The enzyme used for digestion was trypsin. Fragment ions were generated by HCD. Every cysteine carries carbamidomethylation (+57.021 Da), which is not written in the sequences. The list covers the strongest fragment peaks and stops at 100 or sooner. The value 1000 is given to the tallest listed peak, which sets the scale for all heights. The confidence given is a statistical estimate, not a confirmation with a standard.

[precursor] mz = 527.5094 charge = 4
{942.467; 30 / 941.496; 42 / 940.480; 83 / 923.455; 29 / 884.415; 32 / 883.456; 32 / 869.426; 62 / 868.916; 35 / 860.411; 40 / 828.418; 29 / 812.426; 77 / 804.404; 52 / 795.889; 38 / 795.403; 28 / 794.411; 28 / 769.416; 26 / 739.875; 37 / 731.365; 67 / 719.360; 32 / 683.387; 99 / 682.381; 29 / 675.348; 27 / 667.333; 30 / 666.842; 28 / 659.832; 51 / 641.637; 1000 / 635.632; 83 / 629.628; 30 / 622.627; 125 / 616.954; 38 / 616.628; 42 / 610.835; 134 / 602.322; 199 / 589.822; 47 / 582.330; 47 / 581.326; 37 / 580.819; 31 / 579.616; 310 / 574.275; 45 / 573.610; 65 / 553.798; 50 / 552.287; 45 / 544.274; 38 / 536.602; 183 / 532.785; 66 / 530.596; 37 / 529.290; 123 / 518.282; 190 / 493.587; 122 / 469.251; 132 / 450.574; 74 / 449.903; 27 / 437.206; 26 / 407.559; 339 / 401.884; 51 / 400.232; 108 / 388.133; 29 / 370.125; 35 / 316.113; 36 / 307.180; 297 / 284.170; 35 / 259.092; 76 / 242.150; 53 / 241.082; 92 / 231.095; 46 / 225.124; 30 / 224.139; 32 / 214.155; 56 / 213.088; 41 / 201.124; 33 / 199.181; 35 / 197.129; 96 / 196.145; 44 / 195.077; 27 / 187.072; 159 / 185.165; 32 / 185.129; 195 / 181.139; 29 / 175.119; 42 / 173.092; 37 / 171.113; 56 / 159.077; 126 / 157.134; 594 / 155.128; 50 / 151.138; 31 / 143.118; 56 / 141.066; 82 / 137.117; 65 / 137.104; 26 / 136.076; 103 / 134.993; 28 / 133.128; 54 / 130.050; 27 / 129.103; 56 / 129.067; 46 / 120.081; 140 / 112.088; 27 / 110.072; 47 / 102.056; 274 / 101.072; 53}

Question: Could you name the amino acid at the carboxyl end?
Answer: Residue: arginine (R).

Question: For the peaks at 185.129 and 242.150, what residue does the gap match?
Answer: The residue matching the gap of 57.021 is glycine (G), residue mass 57.021.

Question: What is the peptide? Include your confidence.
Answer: ALGEEEEEPPRAGEGRPAGR
How sure: firm
Alternative assignments: none in contention

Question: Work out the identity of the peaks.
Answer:
mz,ion
175.119,y1
400.232,y4
307.180,y6²⁺
610.835,y12²⁺
407.559,y12³⁺
450.574,y13³⁺
739.875,y14²⁺
493.587,y14³⁺
804.404,y15²⁺
536.602,y15³⁺
868.916,y16²⁺
579.616,y16³⁺
622.627,y17³⁺
641.637,y18³⁺
185.129,b2
242.150,b3
553.798,y11-NH3²⁺
602.322,y12-NH3²⁺
666.842,y13-NH3²⁺
731.365,y14-NH3²⁺
795.889,y15-NH3²⁺
860.411,y16-NH3²⁺
224.139,b3-H2O
157.134,a2
214.155,a3
101.072,int. AG-CO
129.067,int. AG
143.118,int. LG-CO
159.077,int. GE-CO
171.113,int. LG
187.072,int. GE
241.082,int. EE-H2O
259.092,int. EE
316.113,int. GEE
370.125,int. EEE-H2O
388.133,int. EEE
102.056,imm. E
112.088,imm. R-NH3